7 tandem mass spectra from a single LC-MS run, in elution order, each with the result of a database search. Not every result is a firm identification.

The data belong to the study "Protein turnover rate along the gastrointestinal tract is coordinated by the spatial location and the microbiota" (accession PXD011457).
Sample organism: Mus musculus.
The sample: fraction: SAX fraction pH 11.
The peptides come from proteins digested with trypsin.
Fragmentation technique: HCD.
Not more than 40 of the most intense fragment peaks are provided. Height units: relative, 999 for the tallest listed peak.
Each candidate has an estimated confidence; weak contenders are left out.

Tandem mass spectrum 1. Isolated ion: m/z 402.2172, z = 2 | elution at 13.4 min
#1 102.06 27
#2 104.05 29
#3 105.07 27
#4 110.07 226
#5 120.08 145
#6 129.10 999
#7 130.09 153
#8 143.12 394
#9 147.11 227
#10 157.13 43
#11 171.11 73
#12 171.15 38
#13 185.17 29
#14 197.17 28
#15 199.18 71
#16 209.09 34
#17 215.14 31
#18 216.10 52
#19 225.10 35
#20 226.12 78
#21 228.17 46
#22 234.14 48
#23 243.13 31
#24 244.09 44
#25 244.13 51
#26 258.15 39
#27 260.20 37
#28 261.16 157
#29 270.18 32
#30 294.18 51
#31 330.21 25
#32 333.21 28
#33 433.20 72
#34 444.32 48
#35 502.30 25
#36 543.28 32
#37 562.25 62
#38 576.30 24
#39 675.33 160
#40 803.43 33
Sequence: KLEGDNK [firm, 99%]
Precursor error: +1.7 ppm; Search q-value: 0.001; Taxon: Mus musculus; Termini: one end was not made by the enzyme; Residues whose order the peaks leave open: G4-D5
Labelled peaks:
#1 102.06 27 E immonium
#2 104.05 29 n/a
#3 105.07 27 n/a
#4 110.07 226 n/a
#5 120.08 145 n/a
#6 129.10 999 y1-H2O
#7 130.09 153 y1-NH3
#8 143.12 394 n/a
#9 147.11 227 y1
#10 157.13 43 n/a
#11 171.11 73 n/a
#12 171.15 38 n/a
#13 185.17 29 n/a
#14 197.17 28 n/a
#15 199.18 71 n/a
#16 209.09 34 n/a
#17 215.14 31 n/a
#18 216.10 52 n/a
#19 225.10 35 n/a
#20 226.12 78 n/a
#21 228.17 46 n/a
#22 234.14 48 n/a
#23 243.13 31 n/a
#24 244.09 44 n/a
#25 244.13 51 y2-NH3
#26 258.15 39 n/a
#27 260.20 37 n/a
#28 261.16 157 y2
#29 270.18 32 n/a
#30 294.18 51 n/a
#31 330.21 25 n/a
#32 333.21 28 n/a
#33 433.20 72 y4
#34 444.32 48 n/a
#35 502.30 25 n/a
#36 543.28 32 b5
#37 562.25 62 y5
#38 576.30 24 n/a
#39 675.33 160 y6
#40 803.43 33 precursor

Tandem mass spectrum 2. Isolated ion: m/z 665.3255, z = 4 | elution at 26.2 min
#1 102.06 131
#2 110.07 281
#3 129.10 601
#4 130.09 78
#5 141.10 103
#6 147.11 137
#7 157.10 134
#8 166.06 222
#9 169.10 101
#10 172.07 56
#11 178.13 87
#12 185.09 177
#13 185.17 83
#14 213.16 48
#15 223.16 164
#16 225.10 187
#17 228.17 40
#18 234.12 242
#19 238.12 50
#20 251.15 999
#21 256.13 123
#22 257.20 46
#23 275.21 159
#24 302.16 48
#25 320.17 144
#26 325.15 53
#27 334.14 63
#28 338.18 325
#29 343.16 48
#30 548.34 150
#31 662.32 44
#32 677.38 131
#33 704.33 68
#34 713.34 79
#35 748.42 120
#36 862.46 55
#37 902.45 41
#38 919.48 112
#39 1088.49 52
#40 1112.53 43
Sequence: LHSPASSASTARDSGPSEGNAESSVKK with an M+1 precursor [good, 90%]
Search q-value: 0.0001; Taxon: Mus musculus; Residues whose order the peaks leave open: L1-H2, P4-G15, P16-E18, S23-V25
Labelled peaks:
#1 102.06 131 E immonium
#2 110.07 281 H immonium
#3 129.10 601 y1-H2O
#4 130.09 78 y1-NH3
#5 141.10 103 int. PA-CO
#6 147.11 137 y1
#7 157.10 134 int. SP-CO
#8 166.06 222 n/a
#9 169.10 101 int. PA
#10 172.07 56 int. GN
#11 178.13 87 n/a
#12 185.09 177 int. SP
#13 185.17 83 n/a
#14 213.16 48 n/a
#15 223.16 164 a2
#16 225.10 187 int. HS
#17 228.17 40 int. VK
#18 234.12 242 n/a
#19 238.12 50 int. SPA-H2O
#20 251.15 999 b2
#21 256.13 123 int. SPA
#22 257.20 46 y2-H2O
#23 275.21 159 y2
#24 302.16 48 n/a
#25 320.17 144 b3-H2O
#26 325.15 53 n/a
#27 334.14 63 n/a
#28 338.18 325 b3
#29 343.16 48 int. SPAS
#30 548.34 150 y5
#31 662.32 44 b7-H2O
#32 677.38 131 y6
#33 704.33 68 b15-H2O 2+
#34 713.34 79 b15 2+
#35 748.42 120 y7
#36 862.46 55 y8
#37 902.45 41 y9-NH3
#38 919.48 112 y9
#39 1088.49 52 n/a
#40 1112.53 43 n/a

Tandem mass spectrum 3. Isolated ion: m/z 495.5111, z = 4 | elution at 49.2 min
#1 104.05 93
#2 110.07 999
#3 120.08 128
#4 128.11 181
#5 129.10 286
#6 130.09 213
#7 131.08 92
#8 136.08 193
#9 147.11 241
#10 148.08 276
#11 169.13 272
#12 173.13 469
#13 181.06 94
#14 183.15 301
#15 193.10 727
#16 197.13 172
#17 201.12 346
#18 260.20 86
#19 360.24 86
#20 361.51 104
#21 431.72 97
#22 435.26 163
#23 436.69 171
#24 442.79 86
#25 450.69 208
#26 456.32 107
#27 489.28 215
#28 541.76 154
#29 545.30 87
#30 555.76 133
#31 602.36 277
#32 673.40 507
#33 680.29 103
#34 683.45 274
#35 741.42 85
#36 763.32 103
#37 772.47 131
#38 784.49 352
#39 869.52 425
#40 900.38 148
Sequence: (+57.02)-YGAHNYHPLPVALERGK [tentative, 60%] / YGAH(+57.02)NYHPLPVALERGK [speculative, 5%]
Same sequence; the site is what is uncertain.
Labelled peaks (top candidate):
#1 104.05 93 n/a
#2 110.07 999 H immonium
#3 120.08 128 n/a
#4 128.11 181 n/a
#5 129.10 286 y1-H2O
#6 130.09 213 y1-NH3
#7 131.08 92 n/a
#8 136.08 193 Y immonium
#9 147.11 241 y1
#10 148.08 276 n/a
#11 169.13 272 int. PV-CO
#12 173.13 469 n/a
#13 181.06 94 n/a
#14 183.15 301 n/a
#15 193.10 727 a1
#16 197.13 172 int. PV
#17 201.12 346 n/a
#18 260.20 86 n/a
#19 360.24 86 y3
#20 361.51 104 n/a
#21 431.72 97 n/a
#22 435.26 163 y8 2+
#23 436.69 171 n/a
#24 442.79 86 n/a
#25 450.69 208 b7 2+
#26 456.32 107 n/a
#27 489.28 215 y4
#28 541.76 154 n/a
#29 545.30 87 n/a
#30 555.76 133 b9 2+
#31 602.36 277 y5
#32 673.40 507 y6
#33 680.29 103 n/a
#34 683.45 274 n/a
#35 741.42 85 n/a
#36 763.32 103 b6
#37 772.47 131 y7
#38 784.49 352 n/a
#39 869.52 425 y8
#40 900.38 148 b7

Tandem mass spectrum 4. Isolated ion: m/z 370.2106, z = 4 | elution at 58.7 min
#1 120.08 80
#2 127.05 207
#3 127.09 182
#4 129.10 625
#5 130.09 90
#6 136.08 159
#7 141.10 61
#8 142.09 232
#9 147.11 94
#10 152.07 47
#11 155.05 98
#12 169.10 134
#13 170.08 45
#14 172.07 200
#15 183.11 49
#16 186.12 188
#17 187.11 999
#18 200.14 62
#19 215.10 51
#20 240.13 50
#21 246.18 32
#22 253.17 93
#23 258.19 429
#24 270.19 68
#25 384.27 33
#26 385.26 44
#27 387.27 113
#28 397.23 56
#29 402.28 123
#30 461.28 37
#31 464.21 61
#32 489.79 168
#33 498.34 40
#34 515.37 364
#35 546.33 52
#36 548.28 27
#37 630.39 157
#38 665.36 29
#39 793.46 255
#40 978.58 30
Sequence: DVGNIGKYDIRVK with an M+1 precursor [firm, 99%]
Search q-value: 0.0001; Residues whose order the peaks leave open: D1-V2, G3-N4
Labelled peaks:
#1 120.08 80 n/a
#2 127.05 207 n/a
#3 127.09 182 n/a
#4 129.10 625 y1-H2O
#5 130.09 90 y1-NH3
#6 136.08 159 Y immonium
#7 141.10 61 n/a
#8 142.09 232 n/a
#9 147.11 94 y1
#10 152.07 47 n/a
#11 155.05 98 n/a
#12 169.10 134 n/a
#13 170.08 45 n/a
#14 172.07 200 int. GN
#15 183.11 49 n/a
#16 186.12 188 int. GK
#17 187.11 999 a2
#18 200.14 62 n/a
#19 215.10 51 b2
#20 240.13 50 n/a
#21 246.18 32 y2
#22 253.17 93 n/a
#23 258.19 429 y4 2+
#24 270.19 68 int. IR
#25 384.27 33 y3-H2O
#26 385.26 44 y3-NH3
#27 387.27 113 n/a
#28 397.23 56 y6 2+
#29 402.28 123 y3
#30 461.28 37 y7 2+
#31 464.21 61 int. GKYD
#32 489.79 168 y8 2+
#33 498.34 40 y4-NH3
#34 515.37 364 y4
#35 546.33 52 y9 2+
#36 548.28 27 int. YDIR
#37 630.39 157 y5
#38 665.36 29 n/a
#39 793.46 255 y6
#40 978.58 30 y8

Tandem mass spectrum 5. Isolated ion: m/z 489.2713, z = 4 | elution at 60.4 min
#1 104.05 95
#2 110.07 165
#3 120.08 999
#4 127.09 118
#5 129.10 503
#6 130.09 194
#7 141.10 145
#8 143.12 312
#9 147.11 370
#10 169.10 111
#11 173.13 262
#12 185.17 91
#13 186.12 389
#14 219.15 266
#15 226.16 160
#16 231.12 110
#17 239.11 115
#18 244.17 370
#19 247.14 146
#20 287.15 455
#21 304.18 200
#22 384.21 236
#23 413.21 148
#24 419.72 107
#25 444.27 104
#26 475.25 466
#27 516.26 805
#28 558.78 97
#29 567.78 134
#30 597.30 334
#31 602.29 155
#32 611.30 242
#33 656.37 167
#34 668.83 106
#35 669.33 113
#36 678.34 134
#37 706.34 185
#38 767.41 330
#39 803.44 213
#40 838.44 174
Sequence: NVSRLEAVFVAPEKHEK with an M+1 precursor [good, 85%]
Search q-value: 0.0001; Taxon: Mus musculus; Residues whose order the peaks leave open: N1-V10, P12-K14, H15-E16
Labelled peaks:
#1 104.05 95 n/a
#2 110.07 165 H immonium
#3 120.08 999 F immonium
#4 127.09 118 n/a
#5 129.10 503 y1-H2O
#6 130.09 194 y1-NH3
#7 141.10 145 n/a
#8 143.12 312 n/a
#9 147.11 370 y1
#10 169.10 111 n/a
#11 173.13 262 n/a
#12 185.17 91 n/a
#13 186.12 389 a2
#14 219.15 266 n/a
#15 226.16 160 n/a
#16 231.12 110 n/a
#17 239.11 115 n/a
#18 244.17 370 n/a
#19 247.14 146 n/a
#20 287.15 455 n/a
#21 304.18 200 n/a
#22 384.21 236 y6 2+
#23 413.21 148 y3
#24 419.72 107 y7 2+
#25 444.27 104 n/a
#26 475.25 466 n/a
#27 516.26 805 n/a
#28 558.78 97 n/a
#29 567.78 134 n/a
#30 597.30 334 n/a
#31 602.29 155 n/a
#32 611.30 242 n/a
#33 656.37 167 n/a
#34 668.83 106 n/a
#35 669.33 113 n/a
#36 678.34 134 n/a
#37 706.34 185 n/a
#38 767.41 330 y6
#39 803.44 213 n/a
#40 838.44 174 y7

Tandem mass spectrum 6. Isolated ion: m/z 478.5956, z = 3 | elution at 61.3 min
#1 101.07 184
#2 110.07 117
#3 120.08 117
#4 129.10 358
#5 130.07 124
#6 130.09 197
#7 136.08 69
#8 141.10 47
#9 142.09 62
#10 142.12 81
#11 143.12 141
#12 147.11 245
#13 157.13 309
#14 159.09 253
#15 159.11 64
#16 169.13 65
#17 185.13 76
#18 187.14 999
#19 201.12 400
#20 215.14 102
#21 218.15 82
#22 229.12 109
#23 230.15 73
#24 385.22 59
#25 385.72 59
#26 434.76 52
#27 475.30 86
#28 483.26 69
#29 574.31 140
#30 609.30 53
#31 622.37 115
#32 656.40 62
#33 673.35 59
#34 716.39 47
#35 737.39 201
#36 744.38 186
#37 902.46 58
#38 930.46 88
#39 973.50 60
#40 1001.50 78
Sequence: TATLNGRTTGALEK with an M+1 precursor [tentative, 55%] / VLGLREEAQYQK [speculative, 10%]
The fragments do not clearly separate these candidates.
Labelled peaks (top candidate):
#1 101.07 184 n/a
#2 110.07 117 n/a
#3 120.08 117 n/a
#4 129.10 358 y1-H2O
#5 130.07 124 n/a
#6 130.09 197 y1-NH3
#7 136.08 69 n/a
#8 141.10 47 n/a
#9 142.09 62 n/a
#10 142.12 81 n/a
#11 143.12 141 n/a
#12 147.11 245 y1
#13 157.13 309 n/a
#14 159.09 253 n/a
#15 159.11 64 n/a
#16 169.13 65 n/a
#17 185.13 76 n/a
#18 187.14 999 n/a
#19 201.12 400 n/a
#20 215.14 102 n/a
#21 218.15 82 n/a
#22 229.12 109 n/a
#23 230.15 73 n/a
#24 385.22 59 n/a
#25 385.72 59 n/a
#26 434.76 52 n/a
#27 475.30 86 n/a
#28 483.26 69 b5-H2O
#29 574.31 140 n/a
#30 609.30 53 n/a
#31 622.37 115 n/a
#32 656.40 62 n/a
#33 673.35 59 n/a
#34 716.39 47 n/a
#35 737.39 201 n/a
#36 744.38 186 n/a
#37 902.46 58 n/a
#38 930.46 88 n/a
#39 973.50 60 b10
#40 1001.50 78 n/a

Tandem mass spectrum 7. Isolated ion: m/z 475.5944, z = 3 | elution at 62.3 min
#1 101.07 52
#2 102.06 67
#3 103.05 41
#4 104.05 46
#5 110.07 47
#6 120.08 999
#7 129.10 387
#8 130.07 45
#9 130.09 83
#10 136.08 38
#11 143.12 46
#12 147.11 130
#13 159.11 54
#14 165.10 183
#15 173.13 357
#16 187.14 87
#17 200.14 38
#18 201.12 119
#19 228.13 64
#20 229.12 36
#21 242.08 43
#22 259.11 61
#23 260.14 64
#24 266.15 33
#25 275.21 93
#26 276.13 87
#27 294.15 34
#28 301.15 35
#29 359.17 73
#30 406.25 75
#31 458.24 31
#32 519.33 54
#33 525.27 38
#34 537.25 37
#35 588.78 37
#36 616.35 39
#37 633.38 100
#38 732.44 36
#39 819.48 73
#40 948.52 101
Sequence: FQTVESVNLMKK with an M+1 precursor [firm, 99%]
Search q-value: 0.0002; Taxon: Mus musculus; Residues whose order the peaks leave open: F1-Q2, T3-V4
Labelled peaks:
#1 101.07 52 Q immonium
#2 102.06 67 E immonium
#3 103.05 41 n/a
#4 104.05 46 M immonium
#5 110.07 47 n/a
#6 120.08 999 F immonium
#7 129.10 387 y1-H2O
#8 130.07 45 n/a
#9 130.09 83 y1-NH3
#10 136.08 38 n/a
#11 143.12 46 n/a
#12 147.11 130 y1
#13 159.11 54 n/a
#14 165.10 183 n/a
#15 173.13 357 int. TV-CO
#16 187.14 87 n/a
#17 200.14 38 int. NL-CO
#18 201.12 119 int. TV
#19 228.13 64 int. NL
#20 229.12 36 int. VE
#21 242.08 43 n/a
#22 259.11 61 b2-NH3
#23 260.14 64 int. MK
#24 266.15 33 n/a
#25 275.21 93 y2
#26 276.13 87 b2
#27 294.15 34 n/a
#28 301.15 35 int. SVN
#29 359.17 73 b3-H2O
#30 406.25 75 y3
#31 458.24 31 b4-H2O
#32 519.33 54 y4
#33 525.27 38 n/a
#34 537.25 37 n/a
#35 588.78 37 n/a
#36 616.35 39 y5-NH3
#37 633.38 100 y5
#38 732.44 36 y6
#39 819.48 73 y7
#40 948.52 101 y8